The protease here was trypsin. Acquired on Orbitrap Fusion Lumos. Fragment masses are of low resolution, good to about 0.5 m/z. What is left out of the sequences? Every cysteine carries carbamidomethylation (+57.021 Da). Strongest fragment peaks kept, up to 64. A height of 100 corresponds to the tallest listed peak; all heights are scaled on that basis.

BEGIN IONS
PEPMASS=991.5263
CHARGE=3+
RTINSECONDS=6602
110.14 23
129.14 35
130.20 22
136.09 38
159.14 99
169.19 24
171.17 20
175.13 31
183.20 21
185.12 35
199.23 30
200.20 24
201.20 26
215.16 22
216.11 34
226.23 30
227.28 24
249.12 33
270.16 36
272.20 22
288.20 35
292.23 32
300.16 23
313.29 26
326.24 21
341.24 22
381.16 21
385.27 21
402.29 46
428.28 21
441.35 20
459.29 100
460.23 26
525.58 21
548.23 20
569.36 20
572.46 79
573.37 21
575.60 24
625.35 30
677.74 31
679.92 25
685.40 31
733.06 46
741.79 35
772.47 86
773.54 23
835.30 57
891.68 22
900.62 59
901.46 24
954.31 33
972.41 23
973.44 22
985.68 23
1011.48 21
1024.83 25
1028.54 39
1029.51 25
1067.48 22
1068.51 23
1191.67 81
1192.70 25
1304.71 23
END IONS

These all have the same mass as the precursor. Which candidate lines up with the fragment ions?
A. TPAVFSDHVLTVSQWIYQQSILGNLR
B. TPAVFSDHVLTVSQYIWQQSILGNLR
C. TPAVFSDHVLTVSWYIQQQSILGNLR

Which one? A, TPAVFSDHVLTVSQWIYQQSILGNLR.

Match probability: 99%
Peak assignments: 175.13 [y1 +R], 288.20 [y2 +L], 402.29 [y3 +N], 459.29 [y4 +G], 572.46 [y5 +L], 685.40 [y6 +I], 772.47 [y7 +S], 900.62 [y8 +Q], 1028.54 [y9 +Q], 1191.67 [y10 +Y], 1304.71 [y11 +I], 199.23 [b2 +TP], 270.16 [b3 +A], 428.28 [b8^2], 1067.48 [b10 +VL], 677.74 [b13^2 +TVS], 741.79 [b14^2 +Q], 835.30 [b15^2 +W], 891.68 [b16^2 +I], 385.27 [y3-NH3], 441.35 [y4-H2O], 1011.48 [y9-NH3], 733.06 [b14-H2O^2], 171.17 [a2], 341.24 [a4], 985.68 [prec-H2O^3], 110.14 [imm. H], 136.09 [imm. Y], 159.14 [imm. W], 460.23 [y4 13C], 573.37 [y5 13C], 773.54 [y7 13C], 901.46 [y8 13C], 1029.51 [y9 13C], 1192.70 [y10 13C]